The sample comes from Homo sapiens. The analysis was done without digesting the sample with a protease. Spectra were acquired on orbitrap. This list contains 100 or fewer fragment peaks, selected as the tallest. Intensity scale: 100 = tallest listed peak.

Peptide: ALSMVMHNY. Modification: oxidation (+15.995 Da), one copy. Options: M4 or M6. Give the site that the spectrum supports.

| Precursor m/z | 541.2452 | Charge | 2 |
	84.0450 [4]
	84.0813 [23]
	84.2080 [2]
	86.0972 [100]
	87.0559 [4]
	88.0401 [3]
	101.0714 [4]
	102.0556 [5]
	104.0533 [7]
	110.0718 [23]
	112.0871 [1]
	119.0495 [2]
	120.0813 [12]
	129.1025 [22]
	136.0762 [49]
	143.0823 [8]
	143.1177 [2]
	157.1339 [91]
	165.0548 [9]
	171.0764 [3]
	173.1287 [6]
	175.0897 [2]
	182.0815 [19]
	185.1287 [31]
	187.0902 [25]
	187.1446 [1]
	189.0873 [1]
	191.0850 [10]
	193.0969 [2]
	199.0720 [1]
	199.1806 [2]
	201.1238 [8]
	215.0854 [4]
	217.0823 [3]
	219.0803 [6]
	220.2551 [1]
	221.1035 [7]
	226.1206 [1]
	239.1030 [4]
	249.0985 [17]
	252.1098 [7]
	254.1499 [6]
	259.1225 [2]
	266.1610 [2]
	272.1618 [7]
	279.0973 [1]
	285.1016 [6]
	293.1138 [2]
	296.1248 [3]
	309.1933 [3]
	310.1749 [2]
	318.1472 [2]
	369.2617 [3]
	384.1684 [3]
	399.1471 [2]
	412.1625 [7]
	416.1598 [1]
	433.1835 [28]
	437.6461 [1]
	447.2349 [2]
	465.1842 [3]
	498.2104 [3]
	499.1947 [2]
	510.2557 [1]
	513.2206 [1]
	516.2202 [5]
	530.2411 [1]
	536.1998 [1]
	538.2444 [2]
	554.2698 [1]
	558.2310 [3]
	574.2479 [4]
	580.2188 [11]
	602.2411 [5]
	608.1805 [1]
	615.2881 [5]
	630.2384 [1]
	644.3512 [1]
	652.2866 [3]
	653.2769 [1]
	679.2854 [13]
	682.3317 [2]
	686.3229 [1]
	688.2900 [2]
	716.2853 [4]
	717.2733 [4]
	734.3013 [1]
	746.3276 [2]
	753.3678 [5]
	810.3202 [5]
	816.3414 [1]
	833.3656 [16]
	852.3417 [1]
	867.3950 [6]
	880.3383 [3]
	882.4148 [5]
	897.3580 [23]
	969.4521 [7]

Position of the modification: M6. Written out: ALSMVM[+15.9949]HNY. y4 at 580.2188 and y5 at 679.2854 can be matched with the modification on M6, but not with it on M4.

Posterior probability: 99%
Fragment annotation: 86.0972: imm. L/I, 157.1339: a2, 136.0762: imm. Y, 185.1287: b2, 433.1835: y3, 897.3580: y7, 110.0718: imm. H, 182.0815: y1, 833.3656: y7-CH4SO, 679.2854: y5, 580.2188: y4, 191.0850: int SM-CO, 201.1238: int LS, 272.1618: b3, 252.1098: int HN, 104.0533: imm. M, 219.0803: int SM, 173.1287: int LS-CO, 285.1016: int M[+15.9949]H, 254.1499: b3-H2O, 615.2881: y5-CH4SO, 516.2202: y4-CH4SO, 810.3202: y6, 87.0559: imm. N, 296.1248: y2, 498.2104: int VM[+15.9949]HN, 465.1842: int SMVM[+15.9949], 384.1684: int VM[+15.9949]H, 880.3383: y7-NH3, 318.1472: int SMV, 746.3276: y6-CH4SO, 399.1471: int M[+15.9949]HN, 279.0973: y2-NH3, 416.1598: y3-NH3